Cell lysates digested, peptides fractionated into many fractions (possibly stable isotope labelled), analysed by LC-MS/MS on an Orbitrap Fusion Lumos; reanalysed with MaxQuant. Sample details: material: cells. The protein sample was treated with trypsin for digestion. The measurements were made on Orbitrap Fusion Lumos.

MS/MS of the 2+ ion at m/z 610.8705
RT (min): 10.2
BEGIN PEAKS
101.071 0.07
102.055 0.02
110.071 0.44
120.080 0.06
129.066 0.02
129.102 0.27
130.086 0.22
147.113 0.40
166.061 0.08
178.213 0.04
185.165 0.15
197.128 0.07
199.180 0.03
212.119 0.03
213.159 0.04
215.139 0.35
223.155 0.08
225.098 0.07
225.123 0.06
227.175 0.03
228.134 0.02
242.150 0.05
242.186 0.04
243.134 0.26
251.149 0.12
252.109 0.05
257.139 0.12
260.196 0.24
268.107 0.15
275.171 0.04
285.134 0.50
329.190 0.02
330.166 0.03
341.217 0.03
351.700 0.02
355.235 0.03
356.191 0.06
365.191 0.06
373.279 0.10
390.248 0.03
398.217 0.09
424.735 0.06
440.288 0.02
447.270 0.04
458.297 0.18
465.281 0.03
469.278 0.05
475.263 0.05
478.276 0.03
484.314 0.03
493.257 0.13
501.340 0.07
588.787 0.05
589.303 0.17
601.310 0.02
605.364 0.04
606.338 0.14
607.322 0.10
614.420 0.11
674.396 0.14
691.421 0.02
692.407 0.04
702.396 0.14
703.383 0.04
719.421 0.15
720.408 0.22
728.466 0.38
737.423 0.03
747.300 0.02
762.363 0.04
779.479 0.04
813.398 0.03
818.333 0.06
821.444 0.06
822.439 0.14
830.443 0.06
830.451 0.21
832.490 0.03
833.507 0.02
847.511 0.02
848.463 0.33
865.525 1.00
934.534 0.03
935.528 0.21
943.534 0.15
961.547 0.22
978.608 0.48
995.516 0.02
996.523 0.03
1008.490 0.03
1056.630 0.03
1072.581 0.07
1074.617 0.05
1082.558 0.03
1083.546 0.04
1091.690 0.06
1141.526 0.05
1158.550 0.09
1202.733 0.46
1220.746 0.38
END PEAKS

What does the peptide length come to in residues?
It contains 10 residues.

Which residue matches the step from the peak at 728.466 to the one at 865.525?
For a gap of 137.059, the match is histidine (H), with residue mass 137.059.

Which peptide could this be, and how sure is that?
ELLHNIQLLK (99%)

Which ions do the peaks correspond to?
101.071 is immonium Q, 102.055 is a_1, 110.071 is immonium H, 129.102 is y_1-H2O, 130.086 is y_1-NH3, 147.113 is y_1, 199.180 is internal-LL-CO, 215.139 is a_2, 223.155 is internal-LH-CO, 225.123 is b_2-H2O, 227.175 is internal-LL, 228.134 is internal-NI, 242.150 is internal-IQ, 242.186 is y_2-H2O, 243.134 is b_2, 251.149 is internal-LH, 252.109 is internal-HN, 260.196 is y_2, 351.700 is b_6-H2O²⁺, 355.235 is internal-IQL, 356.191 is internal-NIQ, 365.191 is internal-LHN, 373.279 is y_3, 424.735 is b_7²⁺, 469.278 is internal-NIQL, 475.263 is b_4-H2O, 478.276 is internal-LLHN, 484.314 is y_4-NH3, 501.340 is y_4, 589.303 is b_5-H2O, 607.322 is b_5, 614.420 is y_5, 692.407 is a_6, 702.396 is b_6-H2O, 703.383 is b_6-NH3, 720.408 is b_6, 728.466 is y_6, 830.451 is b_7-H2O, 848.463 is b_7, 865.525 is y_7, 943.534 is b_8-H2O, 961.547 is b_8, 978.608 is y_8, 1056.630 is b_9-H2O, 1091.690 is y_9

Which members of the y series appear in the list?
y1, y2, y3, y4, y5, y6, y7, y8 and y9.

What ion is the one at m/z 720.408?
m/z 720.408, ion b_6, the first 6 residues (ELLHNI), charge 1+.

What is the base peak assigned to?
Peak m/z 865.525 -> y_7: the last 7 residues (HNIQLLK), charge 1+.